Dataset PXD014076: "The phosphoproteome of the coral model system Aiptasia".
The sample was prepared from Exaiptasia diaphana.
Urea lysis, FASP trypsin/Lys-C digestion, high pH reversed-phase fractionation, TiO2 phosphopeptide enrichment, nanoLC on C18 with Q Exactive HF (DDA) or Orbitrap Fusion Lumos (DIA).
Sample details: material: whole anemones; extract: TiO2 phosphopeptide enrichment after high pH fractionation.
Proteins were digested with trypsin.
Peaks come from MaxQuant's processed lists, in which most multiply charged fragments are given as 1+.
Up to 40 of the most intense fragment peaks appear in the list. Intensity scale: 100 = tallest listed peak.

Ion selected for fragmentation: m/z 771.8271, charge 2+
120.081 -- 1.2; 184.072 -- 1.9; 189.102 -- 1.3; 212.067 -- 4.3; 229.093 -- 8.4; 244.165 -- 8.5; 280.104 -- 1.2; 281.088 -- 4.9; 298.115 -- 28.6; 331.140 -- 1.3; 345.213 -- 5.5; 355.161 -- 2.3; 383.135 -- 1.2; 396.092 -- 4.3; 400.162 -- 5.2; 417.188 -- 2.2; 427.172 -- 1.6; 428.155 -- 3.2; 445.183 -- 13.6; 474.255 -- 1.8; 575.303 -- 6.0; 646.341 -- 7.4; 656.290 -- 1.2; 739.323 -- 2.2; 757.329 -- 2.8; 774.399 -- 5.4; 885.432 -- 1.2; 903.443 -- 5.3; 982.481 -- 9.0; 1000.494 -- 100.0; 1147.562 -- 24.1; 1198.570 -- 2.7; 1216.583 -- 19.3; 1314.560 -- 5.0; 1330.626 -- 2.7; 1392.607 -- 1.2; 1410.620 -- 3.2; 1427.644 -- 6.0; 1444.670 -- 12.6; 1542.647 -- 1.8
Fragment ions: 244.165 y2 +PK; 345.213 y3 +T; 474.255 y4 +E; 575.303 y5 +T; 646.341 y6 +A; 774.399 y7 +Q; 903.443 y8 +E; 1000.494 y9 +P; 1147.562 y10 +F; 1314.560 y11 +S[+79.9663]; 229.093 b2 +NN; 396.092 b3 +S[+79.9663]; 885.432 y8-H2O; 982.481 y9-H2O; 1216.583 y11-H3PO4; 1330.626 y12-H3PO4; 212.067 b2-NH3; 298.115 b3-H3PO4; 445.183 b4-H3PO4; 1542.647 precursor; 355.161 int PEQ; 656.290 int PEQATE; 120.081 Imm-F
Peptide: NNS[+79.9663]FPEQATETPK
Conf.: 99%
Modified residues: phosphorylation on S3 | Molecular formula: C62H96N17O27P | Theoretical neutral mass: 1541.6399 Da | Bond coverage: 10 of 12 | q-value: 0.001 | Protein's organism: Exaiptasia diaphana | Neutral mass: 1541.640 Da | Residues whose order the peaks leave open: P12-K13